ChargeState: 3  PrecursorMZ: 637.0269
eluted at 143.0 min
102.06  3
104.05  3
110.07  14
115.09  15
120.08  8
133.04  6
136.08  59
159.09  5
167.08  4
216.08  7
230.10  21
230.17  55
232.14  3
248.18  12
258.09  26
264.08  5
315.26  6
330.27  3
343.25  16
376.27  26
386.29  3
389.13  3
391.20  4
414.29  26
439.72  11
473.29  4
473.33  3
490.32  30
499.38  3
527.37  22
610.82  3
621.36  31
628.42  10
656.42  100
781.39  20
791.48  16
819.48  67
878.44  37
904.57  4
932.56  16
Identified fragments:
mz,ion
102.06,imm. E
104.05,imm. M
133.04,imm. C(cam)
136.08,imm. Y
230.10,internal-PC(+57.02)-CO
230.17,cleaved tag
258.09,internal-PC(+57.02)
315.26,a1
343.25,b1
376.27,y1
386.29,a2
389.13,internal-PC(+57.02)M
391.20,y4^2
414.29,b2
439.72,y5^2
473.29,y2-NH3
490.32,y2
499.38,a3
527.37,b3
621.36,y3
628.42,a4
656.42,b4
781.39,y4
791.48,a5
819.48,b5
878.44,y5
904.57,a6
932.56,b6
Suggested sequence: (+229.16)-LALEYIVPC(+57.02)MNK(+229.16)
Probability: 0.99
Theoretical neutral mass: 1908.0619 Da
Error: -1.6 ppm
Bond coverage: 11 of 11
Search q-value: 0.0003
From protein: Egl nine homolog 1 (Egln1, Q91YE3)
Location: 170-181
Organism: Mus musculus

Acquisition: Material from Mus musculus was analysed. Conditions of this sample: material: primary lung fibroblasts; tmt channels: control, hypoosmotic, hyperosmotic, low temperature, high temperature (duplicates) mixed in one run. Proteolytic enzyme: trypsin. Run on Q Exactive, fragmented with HCD.